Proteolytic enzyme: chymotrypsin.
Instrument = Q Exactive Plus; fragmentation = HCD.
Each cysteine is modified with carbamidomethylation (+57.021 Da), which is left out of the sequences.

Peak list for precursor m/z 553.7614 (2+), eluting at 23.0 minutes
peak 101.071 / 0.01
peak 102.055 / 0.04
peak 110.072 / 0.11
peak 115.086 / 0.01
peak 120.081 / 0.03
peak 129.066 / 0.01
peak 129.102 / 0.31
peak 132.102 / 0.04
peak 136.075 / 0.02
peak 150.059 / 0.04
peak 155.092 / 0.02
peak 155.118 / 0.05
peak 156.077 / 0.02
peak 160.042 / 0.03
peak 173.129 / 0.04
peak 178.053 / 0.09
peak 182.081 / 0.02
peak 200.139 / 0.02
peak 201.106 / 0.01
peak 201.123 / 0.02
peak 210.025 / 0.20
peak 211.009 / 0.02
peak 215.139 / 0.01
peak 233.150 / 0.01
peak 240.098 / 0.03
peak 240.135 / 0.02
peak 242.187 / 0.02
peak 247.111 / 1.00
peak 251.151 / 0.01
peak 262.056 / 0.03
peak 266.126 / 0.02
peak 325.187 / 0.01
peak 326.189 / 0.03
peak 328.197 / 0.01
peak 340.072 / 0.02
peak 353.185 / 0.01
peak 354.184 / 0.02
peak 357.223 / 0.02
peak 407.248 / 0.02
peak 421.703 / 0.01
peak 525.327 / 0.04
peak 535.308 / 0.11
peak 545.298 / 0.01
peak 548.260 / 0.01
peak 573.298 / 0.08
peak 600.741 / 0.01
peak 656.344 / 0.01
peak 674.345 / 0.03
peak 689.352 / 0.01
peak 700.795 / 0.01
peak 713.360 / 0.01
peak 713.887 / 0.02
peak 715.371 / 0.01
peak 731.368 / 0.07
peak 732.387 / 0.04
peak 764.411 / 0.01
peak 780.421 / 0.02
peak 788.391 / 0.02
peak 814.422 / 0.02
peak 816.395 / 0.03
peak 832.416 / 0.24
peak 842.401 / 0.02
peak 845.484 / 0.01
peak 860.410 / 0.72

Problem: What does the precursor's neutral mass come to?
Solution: Using (m/z − 1.00728) × 2, the mass is 1105.508 Da.

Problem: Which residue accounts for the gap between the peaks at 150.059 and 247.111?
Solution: Between the peaks lies a gap of 97.052, matching proline (P), for which the residue mass is 97.053.

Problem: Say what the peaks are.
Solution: 102.055 -> Imm-E | 150.059 -> y1 | 173.129 -> a2 | 201.123 -> b2 | 247.111 -> y2 | 357.223 -> b3 | 421.703 -> b8-H2O 2+ | 573.298 -> b5 | 674.345 -> b6 | 713.360 -> b7-H2O | 731.368 -> b7 | 832.416 -> a8 | 842.401 -> b8-H2O | 860.410 -> b8

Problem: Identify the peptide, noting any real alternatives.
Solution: TVRTDTGEPM (confidence 0.99)

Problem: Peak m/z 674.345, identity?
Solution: What appears at m/z 674.345 is b6, namely the first 6 residues (TVRTDT), charge 1+.

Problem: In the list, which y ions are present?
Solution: y1 and y2.

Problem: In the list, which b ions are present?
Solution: b2, b3, b5, b6, b7 and b8.